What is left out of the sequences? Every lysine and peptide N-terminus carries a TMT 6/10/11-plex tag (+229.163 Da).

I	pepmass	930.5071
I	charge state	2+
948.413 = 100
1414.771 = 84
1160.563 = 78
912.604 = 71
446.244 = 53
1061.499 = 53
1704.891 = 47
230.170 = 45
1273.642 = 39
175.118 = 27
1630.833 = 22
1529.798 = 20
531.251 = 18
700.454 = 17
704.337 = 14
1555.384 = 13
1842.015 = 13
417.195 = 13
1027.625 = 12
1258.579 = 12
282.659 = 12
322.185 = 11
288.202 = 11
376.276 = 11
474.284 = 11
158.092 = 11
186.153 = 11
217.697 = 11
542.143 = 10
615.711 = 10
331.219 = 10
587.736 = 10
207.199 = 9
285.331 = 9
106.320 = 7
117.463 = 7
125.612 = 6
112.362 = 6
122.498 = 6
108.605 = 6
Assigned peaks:
y1: 175.118
y2: 288.202
y3: 474.284
y5: 700.454
y7: 912.604
y8: 1027.625
y12: 1414.771
y13: 1529.798
b1: 331.219
b2: 446.244
b5: 704.337
b7: 948.413
b8: 1061.499
b9: 1160.563
b10: 1273.642
y1-NH3: 158.092
tag ion: 230.170
Peptide: TDSGNEDLVIIWLR
Confidence in the match: 0.99
Modified residues: only the fixed ones
Formula: C80[13C]4H135N20[15N]O26
Source protein: Regulator of nonsense transcripts 1 (UPF1, A0A8C0RKR0)
Position in protein: 351-364
Protein's organism: Canis lupus
Order not fixed by the main ion series: S3-N5

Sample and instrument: Origin (species): Canis lupus familiaris. Conditions of this sample: strain: MDCK-II. Peptides were generated by digestion with trypsin. Instrument = Orbitrap Fusion Lumos.